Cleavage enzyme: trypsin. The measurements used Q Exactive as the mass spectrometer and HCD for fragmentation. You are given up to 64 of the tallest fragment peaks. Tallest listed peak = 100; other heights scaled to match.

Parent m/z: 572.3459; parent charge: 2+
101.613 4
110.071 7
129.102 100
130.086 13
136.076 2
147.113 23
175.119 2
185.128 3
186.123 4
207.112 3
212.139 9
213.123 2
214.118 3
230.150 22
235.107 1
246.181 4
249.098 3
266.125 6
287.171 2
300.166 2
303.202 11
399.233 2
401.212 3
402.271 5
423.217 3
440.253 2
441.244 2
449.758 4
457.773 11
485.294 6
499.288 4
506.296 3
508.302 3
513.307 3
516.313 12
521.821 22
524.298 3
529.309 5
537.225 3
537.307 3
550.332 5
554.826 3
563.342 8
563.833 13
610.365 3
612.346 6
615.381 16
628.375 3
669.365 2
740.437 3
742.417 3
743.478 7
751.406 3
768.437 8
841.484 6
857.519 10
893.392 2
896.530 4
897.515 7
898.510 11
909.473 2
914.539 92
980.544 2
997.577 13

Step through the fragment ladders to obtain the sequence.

In neutral form, the 2+ precursor at m/z 572.3459 has a mass of 1142.677 Da.

y ions read from the C-terminal end; the starting point is water plus a proton (19.018):
y1 147.113: +128.095 = K
y2 246.181: +99.068 = V
y3 303.202: +57.021 = G
y4 402.271: +99.069 = V
y5 516.313: +114.042 = N
y6 615.381: +99.068 = V
y7 743.478: +128.097 = K
y8 857.519: +114.041 = N
y9 914.539: +57.020 = G
Remainder from the last y ion to MH+: 229.15 = a gap that fits K + T (order open)

b-ion series, N-terminus onward, starting at 1.007 (a proton):
b2 230.150: +229.143 = a gap that fits K + T (order open)
b3 287.171: +57.021 = G
b4 401.212: +114.041 = N
b5 529.309: +128.097 = K
b6 628.375: +99.066 = V
b7 742.417: +114.042 = N
b8 841.484: +99.067 = V
b9 898.510: +57.026 = G
b10 997.577: +99.067 = V
Step from the last b ion to MH+ less water: 128.10 = K

From these steps alone: [229.143 Da]GNKVNVGVK.

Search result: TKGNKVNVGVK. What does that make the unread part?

The gap of 229.143 is TK, calculated 229.143.
Peptide mass: 1142.677 Da (calculated).

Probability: 99%
Fragment matches: 147.113 y1+, 246.181 y2+, 303.202 y3+, 402.271 y4+, 516.313 y5+, 615.381 y6+, 743.478 y7+, 857.519 y8+, 914.539 y9+, 457.773 y9++, 521.821 y10++, 230.150 b2+, 287.171 b3+, 401.212 b4+, 529.309 b5+, 628.375 b6+, 742.417 b7+, 841.484 b8+, 898.510 b9+, 449.758 b9++, 997.577 b10+, 499.288 b10++, 129.102 y1-H2O+, 130.086 y1-NH3+, 897.515 y9-NH3+, 513.307 y10-NH3++, 212.139 b2-H2O+, 213.123 b2-NH3+, 610.365 b6-H2O+, 441.244 b9-NH3++, 980.544 b10-NH3+, 563.342 p-H2O++, 563.833 p-NH3++, 186.123 int KG, 214.118 int VN, 300.166 int KGN, 399.233 int GNKV